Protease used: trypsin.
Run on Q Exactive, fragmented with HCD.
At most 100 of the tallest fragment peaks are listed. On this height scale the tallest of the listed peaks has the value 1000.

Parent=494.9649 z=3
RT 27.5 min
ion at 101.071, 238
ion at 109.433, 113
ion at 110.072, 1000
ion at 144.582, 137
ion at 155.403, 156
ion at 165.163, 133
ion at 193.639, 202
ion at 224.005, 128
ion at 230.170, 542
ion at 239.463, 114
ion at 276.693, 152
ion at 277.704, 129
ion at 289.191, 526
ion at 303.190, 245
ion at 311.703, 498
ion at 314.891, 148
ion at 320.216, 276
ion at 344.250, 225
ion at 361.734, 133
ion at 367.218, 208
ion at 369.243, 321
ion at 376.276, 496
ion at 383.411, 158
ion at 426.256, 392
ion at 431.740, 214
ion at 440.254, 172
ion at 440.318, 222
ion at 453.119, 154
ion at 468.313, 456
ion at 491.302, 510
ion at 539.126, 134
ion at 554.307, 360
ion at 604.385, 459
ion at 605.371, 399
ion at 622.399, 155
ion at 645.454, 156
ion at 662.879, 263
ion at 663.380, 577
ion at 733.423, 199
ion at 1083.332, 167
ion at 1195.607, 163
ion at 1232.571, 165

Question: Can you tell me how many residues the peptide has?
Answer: Number of residues: 8.

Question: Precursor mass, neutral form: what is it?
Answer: Taking the proton mass 1.00728 off the m/z and then multiplying by 3 gives 1481.873 Da.

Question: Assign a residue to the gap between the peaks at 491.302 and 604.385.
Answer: The spacing of 113.083 matches leucine or isoleucine (L/I), whose residue mass is 113.084.

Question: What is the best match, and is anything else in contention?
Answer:
* (tmt)-RVHQELDK(tmt) | secure, 99%

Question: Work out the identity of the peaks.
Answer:
mz,ion
101.071,imm Q
110.072,imm H
193.639,b1++
230.170,tag ion
303.190,b3-NH3++
311.703,b3++
367.218,y4++
376.276,y1
431.740,b5-NH3++
440.254,b5++
468.313,b2-NH3
491.302,y2
554.307,b7++
604.385,y3
605.371,b3-NH3
622.399,b3
733.423,y4

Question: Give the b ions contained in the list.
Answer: b1, b3, b5 and b7.

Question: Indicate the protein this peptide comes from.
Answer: Ankyrin 1 (A0A5F9D7M1), residues 39 to 46; number of other genes with the same peptide: 2.

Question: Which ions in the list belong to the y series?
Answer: y1, y2, y3 and y4.

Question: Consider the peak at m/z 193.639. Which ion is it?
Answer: m/z 193.639 is due to b1++, that is, the first residue (R), charge 2+.